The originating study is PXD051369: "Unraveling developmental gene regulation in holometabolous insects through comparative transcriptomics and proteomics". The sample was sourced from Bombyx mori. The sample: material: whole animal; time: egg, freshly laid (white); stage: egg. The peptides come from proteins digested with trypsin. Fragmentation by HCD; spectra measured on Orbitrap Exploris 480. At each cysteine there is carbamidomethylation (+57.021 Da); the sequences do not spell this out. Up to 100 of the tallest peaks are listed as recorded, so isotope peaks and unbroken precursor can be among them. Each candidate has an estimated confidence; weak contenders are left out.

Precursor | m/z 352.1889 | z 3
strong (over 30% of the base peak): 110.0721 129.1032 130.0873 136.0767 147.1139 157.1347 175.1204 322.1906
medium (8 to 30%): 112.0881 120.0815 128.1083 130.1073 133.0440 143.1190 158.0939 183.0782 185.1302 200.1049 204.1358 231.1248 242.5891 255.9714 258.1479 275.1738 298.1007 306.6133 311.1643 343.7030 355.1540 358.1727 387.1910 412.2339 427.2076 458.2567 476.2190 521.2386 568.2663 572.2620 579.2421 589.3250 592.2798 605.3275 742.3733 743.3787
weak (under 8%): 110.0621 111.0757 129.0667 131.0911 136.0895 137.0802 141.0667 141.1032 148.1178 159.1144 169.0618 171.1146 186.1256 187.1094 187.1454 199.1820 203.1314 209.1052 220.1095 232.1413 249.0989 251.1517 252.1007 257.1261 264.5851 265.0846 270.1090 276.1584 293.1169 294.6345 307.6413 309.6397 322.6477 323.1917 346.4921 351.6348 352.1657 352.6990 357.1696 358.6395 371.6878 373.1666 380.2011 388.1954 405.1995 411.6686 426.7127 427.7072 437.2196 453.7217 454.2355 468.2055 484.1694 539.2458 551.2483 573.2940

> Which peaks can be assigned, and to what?
  110.07 Imm-H
  111.08 Imm-H iso1
  129.10 y1-H2O
  130.09 y1-NH3
  130.11 y1-H2O iso1
  131.09 y1-NH3 iso1
  133.04 Imm-C(cam)
  147.11 y1
  148.12 y1 iso1
  157.13 a2
  185.13 b2
  186.13 y2-H2O
  187.11 y2-NH3
  204.14 y2
  257.13 AQG internal
  258.15 y3-NH3
  275.17 y3
  371.69 y7^2+
  412.23 y4
  427.21 y8-NH3^2+
  427.71 y8-NH3^2+ iso1
  468.21 GLCH internal
  572.26 y5
  742.37 y7
  743.38 y7 iso1

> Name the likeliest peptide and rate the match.
LAQGLCHAGK (99%)

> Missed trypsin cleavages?
No missed sites.